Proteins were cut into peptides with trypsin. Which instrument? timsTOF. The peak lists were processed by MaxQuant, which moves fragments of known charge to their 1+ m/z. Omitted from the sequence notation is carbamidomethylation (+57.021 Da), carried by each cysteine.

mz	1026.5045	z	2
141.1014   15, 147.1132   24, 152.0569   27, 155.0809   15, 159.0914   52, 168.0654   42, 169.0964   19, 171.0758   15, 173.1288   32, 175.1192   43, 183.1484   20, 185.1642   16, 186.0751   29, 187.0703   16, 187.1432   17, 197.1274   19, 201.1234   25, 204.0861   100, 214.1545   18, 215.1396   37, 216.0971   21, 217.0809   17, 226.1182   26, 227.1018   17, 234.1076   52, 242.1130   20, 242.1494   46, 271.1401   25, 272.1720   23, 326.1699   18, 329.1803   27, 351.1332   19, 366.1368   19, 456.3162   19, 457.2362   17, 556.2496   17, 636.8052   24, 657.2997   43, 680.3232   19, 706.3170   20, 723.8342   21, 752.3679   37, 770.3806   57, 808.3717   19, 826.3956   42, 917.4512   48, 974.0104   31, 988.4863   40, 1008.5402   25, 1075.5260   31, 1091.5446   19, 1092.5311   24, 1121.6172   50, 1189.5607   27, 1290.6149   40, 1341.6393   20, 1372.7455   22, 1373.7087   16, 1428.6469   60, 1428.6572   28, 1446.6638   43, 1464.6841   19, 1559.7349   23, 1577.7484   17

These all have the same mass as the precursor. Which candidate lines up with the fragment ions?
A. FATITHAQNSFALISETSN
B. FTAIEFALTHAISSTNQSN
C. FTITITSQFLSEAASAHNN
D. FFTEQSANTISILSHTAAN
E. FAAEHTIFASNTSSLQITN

Answer E: FAAEHTIFASNTSSLQITN. Matched b and y ion counts: 1 for A, 1 for B, 0 for C, 1 for D and 11 for E.

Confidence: confident, 99%
Annotated peaks: 234.1076: y2 | 556.2496: b5 | 657.2997: b6 | 770.3806: b7 | 917.4512: b8 | 988.4863: b9 | 1075.5260: b10 | 1189.5607: b11 | 1290.6149: b12 | 1464.6841: b14 | 1577.7484: b15 | 216.0971: y2-H2O | 217.0809: y2-NH3 | 329.1803: y3-H2O | 457.2362: y4-H2O | 752.3679: b7-H2O | 636.8052: b12-H2O++ | 680.3232: b13-H2O++ | 1446.6638: b14-H2O | 723.8342: b14-H2O++ | 1559.7349: b15-H2O